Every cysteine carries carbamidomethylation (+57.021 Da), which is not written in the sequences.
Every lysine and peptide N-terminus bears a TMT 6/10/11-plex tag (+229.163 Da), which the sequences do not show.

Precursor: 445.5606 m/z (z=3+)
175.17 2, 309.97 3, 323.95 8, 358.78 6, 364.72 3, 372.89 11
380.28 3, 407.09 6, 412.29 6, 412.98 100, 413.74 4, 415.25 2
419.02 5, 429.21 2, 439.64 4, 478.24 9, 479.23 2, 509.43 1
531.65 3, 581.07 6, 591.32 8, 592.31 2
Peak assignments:
175.17 y_1
323.95 b_4-H3PO4++
364.72 y_6++
372.89 b_4++
380.28 b_5-H3PO4++
412.29 b_2-H3PO4
412.98 p-H3PO4+++
439.64 p-H2O+++
478.24 y_4
479.23 y_4 M+1
509.43 b_3-H3PO4
531.65 b_8-H3PO4++
581.07 b_8++
591.32 y_5
592.31 y_5 M+1
Peptide: S[+79.9663]IPHITSDR
Assignment confidence: firm
Modified residues: phosphorylation on S1
Elemental formula: C51[13C]4H93N15[15N]O20P
Theoretical neutral mass: 1333.6594 Da
Precursor mass error: +0.4 ppm
Matched intensity: 86%
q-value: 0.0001
Taxon: Mus musculus
Residues the ladder does not order: S1-P3, T6-D8

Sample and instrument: The sample was sourced from Mus musculus. Enzymatic digestion was performed using trypsin. Fragment spectra were generated by CID and measured on Orbitrap Fusion. Fragment masses are of low resolution, good to about 0.5 m/z.